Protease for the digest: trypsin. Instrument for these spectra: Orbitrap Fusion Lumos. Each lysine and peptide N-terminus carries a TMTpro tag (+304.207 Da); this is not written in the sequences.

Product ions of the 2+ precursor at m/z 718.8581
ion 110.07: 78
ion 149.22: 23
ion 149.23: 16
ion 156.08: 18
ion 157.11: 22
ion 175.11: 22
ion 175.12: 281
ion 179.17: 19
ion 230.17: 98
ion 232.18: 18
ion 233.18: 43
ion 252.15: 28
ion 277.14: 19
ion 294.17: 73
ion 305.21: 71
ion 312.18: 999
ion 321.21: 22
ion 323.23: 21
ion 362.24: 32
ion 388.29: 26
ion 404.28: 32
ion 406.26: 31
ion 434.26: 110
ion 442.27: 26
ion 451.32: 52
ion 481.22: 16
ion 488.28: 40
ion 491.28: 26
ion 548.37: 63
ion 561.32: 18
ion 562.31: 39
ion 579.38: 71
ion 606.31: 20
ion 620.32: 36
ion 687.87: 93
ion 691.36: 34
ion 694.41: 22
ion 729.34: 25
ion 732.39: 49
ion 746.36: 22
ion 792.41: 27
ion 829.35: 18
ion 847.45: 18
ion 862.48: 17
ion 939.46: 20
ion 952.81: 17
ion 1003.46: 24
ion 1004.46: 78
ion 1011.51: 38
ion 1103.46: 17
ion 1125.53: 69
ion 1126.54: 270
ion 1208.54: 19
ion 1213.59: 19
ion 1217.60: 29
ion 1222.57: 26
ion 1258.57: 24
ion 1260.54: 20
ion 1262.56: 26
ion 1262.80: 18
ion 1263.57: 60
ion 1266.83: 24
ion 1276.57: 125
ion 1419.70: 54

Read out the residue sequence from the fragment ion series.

Precursor m/z 718.8581, charge 2+, neutral mass 1435.702 Da.

Stepping through the y ions from the C-terminus, beginning from water plus a proton (19.018):
y1 175.12: +156.10 = R
y2 312.18: +137.06 = H
y 746.36: +434.18 = an unresolved gap
y 1003.46: +257.10 = a mass that would fit A + W, or E + Q
From the last y ion up to MH+: 433.25 = E with the terminal +304.21

In the b series, reading runs from the N-terminus and begins at a proton (1.007):
b1 434.26: +433.25 = E with the terminal +304.21
b2 491.28: +57.02 = G
b3 562.31: +71.03 = A
b4 691.36: +129.05 = E
b5 792.41: +101.05 = T
b6 939.46: +147.05 = F
b 1125.53: +186.07 = a mass that would fit W, or A + D, or E + G
Gap from the last b ion to MH+ - H2O: 293.17 = a mass that would fit H + R

So far the sequence reads EGAETF<gap 186.07>HR, with masses in place of the unread parts.

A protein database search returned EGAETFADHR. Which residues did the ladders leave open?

The gap of 186.07 is AD, calculated 186.064.
The whole peptide comes to 1435.702 Da, against 1435.702 measured.

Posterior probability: 99%
Peak assignments: Imm-H at 110.07; y1-H2O at 157.11; y1 at 175.12; y2-H2O at 294.17; whole tag at 305.21; y2 at 312.18; a1 at 406.26; b1 at 434.26; y4-NH3 at 481.22; b2 at 491.28; b3 at 562.31; b4 at 691.36; y6-NH3 at 729.34; y6 at 746.36; b5 at 792.41; b6 at 939.46; y9 at 1003.46; b8 at 1125.53